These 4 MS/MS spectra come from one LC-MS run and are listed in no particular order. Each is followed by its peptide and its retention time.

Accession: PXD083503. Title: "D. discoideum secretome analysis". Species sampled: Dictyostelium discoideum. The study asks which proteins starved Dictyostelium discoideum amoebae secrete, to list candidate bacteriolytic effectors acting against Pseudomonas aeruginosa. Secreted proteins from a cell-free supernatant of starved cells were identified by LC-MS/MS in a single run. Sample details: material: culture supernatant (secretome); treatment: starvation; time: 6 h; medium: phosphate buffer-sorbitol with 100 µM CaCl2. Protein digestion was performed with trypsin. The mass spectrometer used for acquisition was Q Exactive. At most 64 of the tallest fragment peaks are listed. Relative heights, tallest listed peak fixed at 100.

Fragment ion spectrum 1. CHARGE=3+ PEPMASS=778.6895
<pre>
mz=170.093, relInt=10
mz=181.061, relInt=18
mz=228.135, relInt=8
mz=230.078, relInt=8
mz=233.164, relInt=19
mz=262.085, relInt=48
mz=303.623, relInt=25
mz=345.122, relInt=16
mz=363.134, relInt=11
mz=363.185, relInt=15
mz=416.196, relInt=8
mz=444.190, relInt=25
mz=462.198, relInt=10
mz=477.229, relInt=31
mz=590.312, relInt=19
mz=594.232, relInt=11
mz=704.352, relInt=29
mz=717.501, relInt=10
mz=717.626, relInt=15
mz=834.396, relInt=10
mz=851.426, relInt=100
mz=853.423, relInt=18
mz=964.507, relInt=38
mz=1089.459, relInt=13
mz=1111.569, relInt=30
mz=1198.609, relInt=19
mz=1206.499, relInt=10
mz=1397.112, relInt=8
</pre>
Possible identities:
1) NM(+15.99)TVTQDDNTSFIFNLNSEK: 0.99
Fragment annotation:
228.14: NL internal
230.08: DN internal
262.09: b2+
345.12: b3-H2O+
363.13: b3+
363.19: y3+
444.19: b4-H2O+
462.20: b4+
477.23: y4+
590.31: y5+
704.35: y6+
834.40: y7-NH3+
851.43: y7+
964.51: y8+
1111.57: y9+
1198.61: y10+
Eluted at 46.9 min

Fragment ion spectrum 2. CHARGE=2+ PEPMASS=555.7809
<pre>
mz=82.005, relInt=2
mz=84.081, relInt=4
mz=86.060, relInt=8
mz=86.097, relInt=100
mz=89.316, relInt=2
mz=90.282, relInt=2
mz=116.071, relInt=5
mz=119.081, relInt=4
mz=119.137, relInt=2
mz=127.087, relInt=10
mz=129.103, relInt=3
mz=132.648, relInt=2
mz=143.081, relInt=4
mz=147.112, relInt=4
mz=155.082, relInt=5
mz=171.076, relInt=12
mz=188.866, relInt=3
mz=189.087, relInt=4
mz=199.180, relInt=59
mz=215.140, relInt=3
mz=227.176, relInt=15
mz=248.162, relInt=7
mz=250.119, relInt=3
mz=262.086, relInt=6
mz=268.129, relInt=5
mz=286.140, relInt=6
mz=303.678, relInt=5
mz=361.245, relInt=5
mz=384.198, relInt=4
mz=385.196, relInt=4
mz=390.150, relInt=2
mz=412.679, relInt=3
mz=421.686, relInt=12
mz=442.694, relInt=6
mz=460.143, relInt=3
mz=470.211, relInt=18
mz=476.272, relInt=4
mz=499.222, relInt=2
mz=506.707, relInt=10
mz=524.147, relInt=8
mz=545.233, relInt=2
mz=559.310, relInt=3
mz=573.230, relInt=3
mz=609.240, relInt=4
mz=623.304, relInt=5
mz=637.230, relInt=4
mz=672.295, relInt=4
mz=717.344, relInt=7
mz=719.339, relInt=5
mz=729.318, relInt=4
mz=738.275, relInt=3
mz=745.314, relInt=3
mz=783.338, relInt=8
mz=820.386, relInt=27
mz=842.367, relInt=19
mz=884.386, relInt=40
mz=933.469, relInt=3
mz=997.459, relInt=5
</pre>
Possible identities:
1) IITC(+57.02)M(+15.99)DITK: 0.99
Fragment annotation:
84.08: immonium K-NH3
86.10: immonium L/I
129.10: y1-H2O+
147.11: y1+
199.18: a2+
215.14: IT internal
227.18: b2+
248.16: y2+
262.09: TC(+57.02) internal
361.25: y3+
442.69: y7++
476.27: y4+
524.15: TC(+57.02)M(+15.99)D internal
559.31: y5-CH4SO+
623.30: y5+
719.34: y6-CH4SO+
783.34: y6+
820.39: y7-CH4SO+
884.39: y7+
933.47: y8-CH4SO+
997.46: y8+
Eluted at 28.0 min

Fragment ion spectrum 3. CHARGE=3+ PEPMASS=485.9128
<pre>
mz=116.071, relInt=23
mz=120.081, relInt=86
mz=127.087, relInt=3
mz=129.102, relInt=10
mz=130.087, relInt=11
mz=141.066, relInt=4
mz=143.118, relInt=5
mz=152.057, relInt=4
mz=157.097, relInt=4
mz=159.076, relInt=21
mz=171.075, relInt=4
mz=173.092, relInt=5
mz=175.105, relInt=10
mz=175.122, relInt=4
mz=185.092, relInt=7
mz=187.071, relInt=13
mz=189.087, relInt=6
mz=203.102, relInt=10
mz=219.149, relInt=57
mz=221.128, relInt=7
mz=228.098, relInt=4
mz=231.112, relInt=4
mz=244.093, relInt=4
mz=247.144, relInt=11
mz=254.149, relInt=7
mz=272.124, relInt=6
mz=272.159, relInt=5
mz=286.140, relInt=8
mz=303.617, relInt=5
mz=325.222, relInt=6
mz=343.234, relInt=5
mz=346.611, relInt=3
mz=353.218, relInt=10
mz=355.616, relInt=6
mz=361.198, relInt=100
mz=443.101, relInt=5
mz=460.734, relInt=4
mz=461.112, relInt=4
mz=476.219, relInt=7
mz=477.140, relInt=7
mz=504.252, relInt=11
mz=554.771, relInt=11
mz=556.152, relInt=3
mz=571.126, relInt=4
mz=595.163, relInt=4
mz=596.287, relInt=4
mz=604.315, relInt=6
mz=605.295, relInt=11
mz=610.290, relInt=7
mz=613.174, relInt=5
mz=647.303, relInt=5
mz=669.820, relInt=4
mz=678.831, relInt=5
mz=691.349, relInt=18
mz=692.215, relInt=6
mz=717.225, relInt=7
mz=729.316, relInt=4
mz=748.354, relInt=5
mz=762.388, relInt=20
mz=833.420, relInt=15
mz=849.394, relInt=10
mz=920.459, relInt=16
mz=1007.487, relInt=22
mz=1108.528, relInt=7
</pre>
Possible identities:
1) VFTTSSAASKDWR: 0.99
Fragment annotation:
120.08: immonium F
141.07: SA-H2O internal
159.08: SA internal
171.08: TS-H2O internal
175.11: TT-CO internal
175.12: y1+
185.09: TT-H2O internal
189.09: TS internal
203.10: TT internal
219.15: a2+
247.14: b2+
361.20: y2+
460.73: y8++
476.22: y3+
504.25: y9++
554.77: y10++
596.29: y11-H2O++
604.32: y4+
605.30: y11++
669.82: y12-H2O++
678.83: y12++
691.35: y5+
762.39: y6+
833.42: y7+
920.46: y8+
1007.49: y9+
1108.53: y10+
Eluted at 28.1 min

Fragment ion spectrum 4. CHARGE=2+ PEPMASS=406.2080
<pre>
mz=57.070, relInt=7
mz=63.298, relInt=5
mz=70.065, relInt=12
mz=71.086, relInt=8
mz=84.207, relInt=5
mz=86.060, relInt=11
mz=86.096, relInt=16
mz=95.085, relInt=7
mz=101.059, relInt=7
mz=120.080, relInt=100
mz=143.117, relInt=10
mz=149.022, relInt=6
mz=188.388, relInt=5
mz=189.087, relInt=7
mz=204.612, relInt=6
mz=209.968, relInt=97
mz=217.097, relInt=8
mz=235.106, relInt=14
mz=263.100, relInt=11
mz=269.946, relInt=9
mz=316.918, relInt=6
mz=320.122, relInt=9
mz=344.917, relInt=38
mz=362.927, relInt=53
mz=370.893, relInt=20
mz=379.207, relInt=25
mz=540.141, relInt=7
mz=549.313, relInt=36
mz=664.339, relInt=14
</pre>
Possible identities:
1) FDGIFGR: 0.95
Fragment annotation:
86.10: immonium L/I
120.08: immonium F
235.11: a2+
263.10: b2+
320.12: b3+
379.21: y3+
549.31: y5+
664.34: y6+
Eluted at 39.2 min